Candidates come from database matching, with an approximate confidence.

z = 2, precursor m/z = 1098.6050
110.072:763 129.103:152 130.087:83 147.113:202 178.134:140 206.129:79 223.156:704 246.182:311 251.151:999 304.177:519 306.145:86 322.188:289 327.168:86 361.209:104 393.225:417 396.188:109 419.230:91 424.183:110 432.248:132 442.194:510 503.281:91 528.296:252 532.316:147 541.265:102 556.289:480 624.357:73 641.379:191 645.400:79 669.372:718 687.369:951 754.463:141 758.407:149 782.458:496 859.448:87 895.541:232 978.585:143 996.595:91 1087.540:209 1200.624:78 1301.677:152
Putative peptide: HLAAYLLLTLGGNTAPSAADVK
Conf.: confident
Formula: C99H162N26O30
Precursor error: +0.2 ppm
Bonds covered: 17 of 21
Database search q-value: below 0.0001
Protein's organism: Neurospora crassa
Order taken from the database: H1-L2, G11-N13, P16-S17
Fragment assignments:
147.113  y1
246.182  y2
361.209  y3
432.248  y4
503.281  y5
687.369  y7
758.407  y8
859.448  y9
1087.540  y12
1200.624  y13
1301.677  y14
251.151  b2
322.188  b3
393.225  b4
556.289  b5
669.372  b6
782.458  b7
895.541  b8
996.595  b9
129.103  y1-18
130.087  y1-17
304.177  b3-18
978.585  b9-18
223.156  a2
528.296  a5
641.379  a6
754.463  a7
306.145  int AAY
327.168  int APSA
419.230  int LAAY
442.194  int PSAAD
541.265  int PSAADV
110.072  imm. H

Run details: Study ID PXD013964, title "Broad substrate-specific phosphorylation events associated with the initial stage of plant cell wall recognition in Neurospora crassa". The material is from Neurospora crassa. Proteins were proteolysed with trypsin. What were the spectra measured on? Q Exactive.